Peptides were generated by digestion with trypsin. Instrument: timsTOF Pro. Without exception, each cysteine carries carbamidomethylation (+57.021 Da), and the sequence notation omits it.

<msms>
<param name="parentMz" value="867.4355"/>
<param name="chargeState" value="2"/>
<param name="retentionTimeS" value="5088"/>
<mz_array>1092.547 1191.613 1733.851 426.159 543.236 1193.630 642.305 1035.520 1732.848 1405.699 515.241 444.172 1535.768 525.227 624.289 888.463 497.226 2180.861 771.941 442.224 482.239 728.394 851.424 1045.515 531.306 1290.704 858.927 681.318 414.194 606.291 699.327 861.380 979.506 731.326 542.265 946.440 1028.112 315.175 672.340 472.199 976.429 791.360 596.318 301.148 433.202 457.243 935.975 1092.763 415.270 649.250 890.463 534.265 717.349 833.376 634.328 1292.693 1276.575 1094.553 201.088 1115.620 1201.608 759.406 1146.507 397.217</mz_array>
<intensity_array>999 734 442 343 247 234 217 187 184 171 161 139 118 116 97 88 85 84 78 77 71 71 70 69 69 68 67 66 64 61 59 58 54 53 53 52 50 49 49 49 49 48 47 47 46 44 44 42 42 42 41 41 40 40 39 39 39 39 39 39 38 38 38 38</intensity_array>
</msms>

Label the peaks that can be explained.
531.306: y5
759.406: y7 +DL
888.463: y8 +E
1035.520: y9 +F
1092.547: y10 +G
1191.613: y11 +V
596.318: y11^2+
1290.704: y12 +V
1405.699: y13 +D
201.088: b2 +EA
444.172: b5 +GAD
543.236: b6 +V
642.305: b7 +V
699.327: b8 +G
426.159: b5-H2O
525.227: b6-H2O
624.289: b7-H2O
681.318: b8-H2O
515.241: a6
858.927: parent-NH3^2+
1733.851: parent
433.202: int. VGFE

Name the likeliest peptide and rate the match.
1) EAGADVVGFEDLAEAIK | 99%

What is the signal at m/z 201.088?
It is b2 at m/z 201.088: the first 2 residues (EA), charge 1+.

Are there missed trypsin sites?
No, none.

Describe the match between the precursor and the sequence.
By calculation the m/z is 867.4332, which means an error of +2.6 ppm.